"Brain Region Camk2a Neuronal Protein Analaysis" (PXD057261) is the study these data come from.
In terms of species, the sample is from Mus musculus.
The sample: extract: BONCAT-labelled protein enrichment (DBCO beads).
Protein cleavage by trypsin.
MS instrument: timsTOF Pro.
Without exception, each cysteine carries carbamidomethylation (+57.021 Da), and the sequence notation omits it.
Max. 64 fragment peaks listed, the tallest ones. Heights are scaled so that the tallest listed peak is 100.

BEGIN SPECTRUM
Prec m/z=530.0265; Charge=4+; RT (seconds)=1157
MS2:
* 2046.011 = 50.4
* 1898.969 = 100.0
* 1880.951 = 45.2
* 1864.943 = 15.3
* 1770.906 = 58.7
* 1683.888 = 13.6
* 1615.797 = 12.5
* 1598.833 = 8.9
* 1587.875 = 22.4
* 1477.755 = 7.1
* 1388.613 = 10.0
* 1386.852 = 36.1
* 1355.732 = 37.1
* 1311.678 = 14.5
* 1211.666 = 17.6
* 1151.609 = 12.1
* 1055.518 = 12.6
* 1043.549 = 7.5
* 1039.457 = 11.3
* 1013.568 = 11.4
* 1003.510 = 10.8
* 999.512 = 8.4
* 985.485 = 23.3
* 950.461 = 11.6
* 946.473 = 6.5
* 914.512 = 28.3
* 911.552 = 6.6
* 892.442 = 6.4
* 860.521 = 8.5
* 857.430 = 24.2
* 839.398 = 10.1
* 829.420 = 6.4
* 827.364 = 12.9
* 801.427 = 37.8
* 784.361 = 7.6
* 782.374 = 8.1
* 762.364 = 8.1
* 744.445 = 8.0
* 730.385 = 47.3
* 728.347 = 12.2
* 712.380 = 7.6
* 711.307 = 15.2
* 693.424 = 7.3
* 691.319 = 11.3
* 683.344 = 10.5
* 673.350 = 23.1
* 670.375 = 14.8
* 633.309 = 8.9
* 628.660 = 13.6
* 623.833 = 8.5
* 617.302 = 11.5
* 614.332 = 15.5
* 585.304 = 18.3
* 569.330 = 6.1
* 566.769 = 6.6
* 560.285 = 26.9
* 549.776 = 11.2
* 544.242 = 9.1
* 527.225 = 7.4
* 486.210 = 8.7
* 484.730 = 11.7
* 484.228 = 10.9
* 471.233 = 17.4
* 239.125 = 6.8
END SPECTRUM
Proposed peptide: AFQSGRDPSKELAGLFEHK (99%)
Mods: none; Formula: C94H145N27O29; Matched intensity: 43%; Bond coverage: 10 of 18; Source protein: 480-kDa ankyrinG (Ank3, W6PPR4); Residues: 2269-2287; Measured neutral mass: 2116.077 Da; Order taken from the database: G5-D7, P8-K10, G14-L15, F16-K19
Fragment matches: 560.285 -> y4+ | 712.380 -> y6-H2O+ | 730.385 -> y6+ | 762.364 -> b7+ | 801.427 -> y7+ | 914.512 -> y8+ | 1043.549 -> y9+ | 1355.732 -> y12+ | 1683.888 -> y15+ | 1770.906 -> y16+ | 1880.951 -> y17-H2O+ | 1898.969 -> y17+ | 2046.011 -> y18+